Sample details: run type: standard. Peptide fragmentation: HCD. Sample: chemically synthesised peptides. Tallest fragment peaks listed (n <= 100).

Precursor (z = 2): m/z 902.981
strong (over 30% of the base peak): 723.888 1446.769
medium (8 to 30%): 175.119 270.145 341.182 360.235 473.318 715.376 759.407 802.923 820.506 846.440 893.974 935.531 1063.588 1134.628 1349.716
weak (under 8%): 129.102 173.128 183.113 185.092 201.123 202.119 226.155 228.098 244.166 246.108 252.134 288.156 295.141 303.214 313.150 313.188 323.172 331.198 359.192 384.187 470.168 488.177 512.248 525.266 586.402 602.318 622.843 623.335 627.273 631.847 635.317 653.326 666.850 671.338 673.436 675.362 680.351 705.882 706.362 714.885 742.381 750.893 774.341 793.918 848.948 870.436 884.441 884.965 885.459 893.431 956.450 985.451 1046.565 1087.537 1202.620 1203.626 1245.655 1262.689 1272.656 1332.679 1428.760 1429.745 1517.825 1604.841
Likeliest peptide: LSSAPSQAQDFSILGKR (99%)
PTMs: none; Theoretical neutral mass: 1803.9479 Da; Precursor neutral mass: 1803.947 Da; Residues the ladder does not order: none
Fragment matches: 173.128 is a2 | 175.119 is y1 | 183.113 is b2-H2O | 185.092 is int. PS | 201.123 is b2 | 228.098 is int. SSA-H2O | 246.108 is int. SSA | 270.145 is b3-H2O | 288.156 is b3 | 295.141 is int. PSQ-H2O | 303.214 is y2 | 313.150 is int. PSQ | 331.198 is a4 | 341.182 is b4-H2O | 359.192 is b4 | 360.235 is y3 | 384.187 is int. APSQ | 473.318 is y4 | 512.248 is int. PSQAQ | 525.266 is b6-H2O | 586.402 is y5 | 622.843 is y11-H2O^2+ | 623.335 is y11-NH3^2+ | 627.273 is int. PSQAQD | 631.847 is y11^2+ | 653.326 is b7-H2O | 666.850 is y12-NH3^2+ | 671.338 is b7 | 673.436 is y6 | 675.362 is y12^2+ | 714.885 is y13-H2O^2+ | 715.376 is y13-NH3^2+ | 723.888 is y13^2+ | 750.893 is y14-NH3^2+ | 759.407 is y14^2+ | 793.918 is y15-H2O^2+ | 802.923 is y15^2+ | 820.506 is y7 | 846.440 is y16^2+ | 870.436 is b9 | 893.974 is parent-H2O^2+ | 935.531 is y8 | 985.451 is b10 | 1046.565 is y9-NH3 | 1063.588 is y9 | 1134.628 is y10 | 1245.655 is y11-NH3 | 1262.689 is y11 | 1332.679 is y12-NH3 | 1349.716 is y12 | 1428.760 is y13-H2O | 1429.745 is y13-NH3 | 1446.769 is y13 | 1604.841 is y15